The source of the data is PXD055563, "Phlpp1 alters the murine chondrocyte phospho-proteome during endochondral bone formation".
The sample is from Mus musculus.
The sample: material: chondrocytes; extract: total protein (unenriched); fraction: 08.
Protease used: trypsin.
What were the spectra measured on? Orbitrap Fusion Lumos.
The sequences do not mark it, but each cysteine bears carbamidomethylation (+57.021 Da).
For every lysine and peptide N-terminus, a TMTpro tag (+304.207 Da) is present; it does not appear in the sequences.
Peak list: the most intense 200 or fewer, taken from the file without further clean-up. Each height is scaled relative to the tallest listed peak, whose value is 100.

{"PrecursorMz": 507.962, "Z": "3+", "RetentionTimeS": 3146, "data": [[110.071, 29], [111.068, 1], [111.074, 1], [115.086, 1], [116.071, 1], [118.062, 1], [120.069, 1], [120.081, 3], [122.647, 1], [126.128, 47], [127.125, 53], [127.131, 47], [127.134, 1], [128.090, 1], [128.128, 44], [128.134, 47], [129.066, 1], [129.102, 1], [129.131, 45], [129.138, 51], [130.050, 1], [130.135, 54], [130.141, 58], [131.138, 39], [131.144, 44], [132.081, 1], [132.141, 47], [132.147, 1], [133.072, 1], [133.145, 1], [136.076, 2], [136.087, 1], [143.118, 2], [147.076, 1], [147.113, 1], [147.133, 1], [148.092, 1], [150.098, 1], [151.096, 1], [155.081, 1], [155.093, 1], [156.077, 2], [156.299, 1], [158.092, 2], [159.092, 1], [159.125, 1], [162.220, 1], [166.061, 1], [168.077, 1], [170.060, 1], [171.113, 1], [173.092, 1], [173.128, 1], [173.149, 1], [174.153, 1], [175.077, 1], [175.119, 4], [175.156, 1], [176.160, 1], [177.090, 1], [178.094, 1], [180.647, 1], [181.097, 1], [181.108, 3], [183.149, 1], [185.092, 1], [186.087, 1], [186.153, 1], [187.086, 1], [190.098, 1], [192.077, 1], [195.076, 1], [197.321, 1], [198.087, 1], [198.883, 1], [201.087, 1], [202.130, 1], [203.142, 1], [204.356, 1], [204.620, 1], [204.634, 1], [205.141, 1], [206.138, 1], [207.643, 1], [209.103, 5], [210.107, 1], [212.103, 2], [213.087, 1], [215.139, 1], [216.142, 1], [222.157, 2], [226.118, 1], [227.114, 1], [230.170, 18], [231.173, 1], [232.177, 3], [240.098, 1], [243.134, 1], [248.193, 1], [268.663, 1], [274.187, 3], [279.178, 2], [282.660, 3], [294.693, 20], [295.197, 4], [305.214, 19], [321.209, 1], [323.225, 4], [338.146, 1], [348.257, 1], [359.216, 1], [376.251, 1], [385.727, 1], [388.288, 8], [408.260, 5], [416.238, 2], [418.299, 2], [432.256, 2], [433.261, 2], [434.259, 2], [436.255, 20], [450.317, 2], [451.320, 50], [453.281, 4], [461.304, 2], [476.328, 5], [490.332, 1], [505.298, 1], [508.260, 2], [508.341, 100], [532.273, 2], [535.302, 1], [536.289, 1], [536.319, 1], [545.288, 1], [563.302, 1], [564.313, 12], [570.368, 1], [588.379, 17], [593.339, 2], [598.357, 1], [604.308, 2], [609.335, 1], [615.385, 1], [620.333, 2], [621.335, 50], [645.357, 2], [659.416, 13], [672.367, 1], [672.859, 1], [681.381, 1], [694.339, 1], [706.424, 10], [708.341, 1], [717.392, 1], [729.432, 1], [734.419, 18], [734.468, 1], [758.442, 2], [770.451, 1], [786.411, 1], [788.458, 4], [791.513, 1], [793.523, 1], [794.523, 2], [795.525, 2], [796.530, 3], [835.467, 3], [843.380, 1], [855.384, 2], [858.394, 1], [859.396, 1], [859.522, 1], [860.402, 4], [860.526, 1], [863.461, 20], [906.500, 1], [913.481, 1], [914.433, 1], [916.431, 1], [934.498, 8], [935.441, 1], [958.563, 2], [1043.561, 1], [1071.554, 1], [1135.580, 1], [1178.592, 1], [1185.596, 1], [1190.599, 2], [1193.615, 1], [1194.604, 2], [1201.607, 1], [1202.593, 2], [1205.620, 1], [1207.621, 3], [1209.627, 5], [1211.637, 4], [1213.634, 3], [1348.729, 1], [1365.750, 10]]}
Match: MQGLEAHK 0.99
Intensity explained: 75% | Bonds covered: 7 of 7 | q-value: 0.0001 | Taxon: Mus musculus | Stretches of unproven order: none
Peak assignments: 110.071 (Imm-H), 111.074 (Imm-H M+1), 126.128 (reporter), 127.125 (reporter), 127.131 (reporter), 127.134 (reporter), 128.128 (reporter), 128.134 (reporter), 129.131 (reporter), 129.138 (reporter), 130.135 (reporter), 130.141 (reporter), 131.138 (reporter), 131.144 (reporter), 132.141 (reporter), 132.147 (reporter), 133.145 (reporter), 143.118 (GL-CO internal), 158.092 (QG-CO internal), 171.113 (GL internal), 173.092 (EA-CO internal), 181.108 (AH-CO internal), 186.087 (QG internal), 201.087 (EA internal), 209.103 (AH internal), 210.107 (AH internal M+1), 215.139 (LE-CO internal), 243.134 (LE internal), 294.693 (y2 2+), 295.197 (y2 2+ M+1), 305.214 (intact tag), 338.146 (EAH internal), 385.727 (y4-H2O 2+), 408.260 (a1), 436.255 (b1), 451.320 (y1), 535.302 (y7-NH3 2+), 536.319 (a2), 564.313 (b2), 570.368 (y2-H2O), 588.379 (y2), 593.339 (a3), 604.308 (b3-NH3), 621.335 (b3), 659.416 (y3), 706.424 (a4), 717.392 (b4-NH3), 734.419 (b4), 770.451 (y4-H2O), 788.458 (y4), 835.467 (a5), 863.461 (b5), 906.500 (a6), 934.498 (b6), 958.563 (y6), 1043.561 (a7), 1071.554 (b7)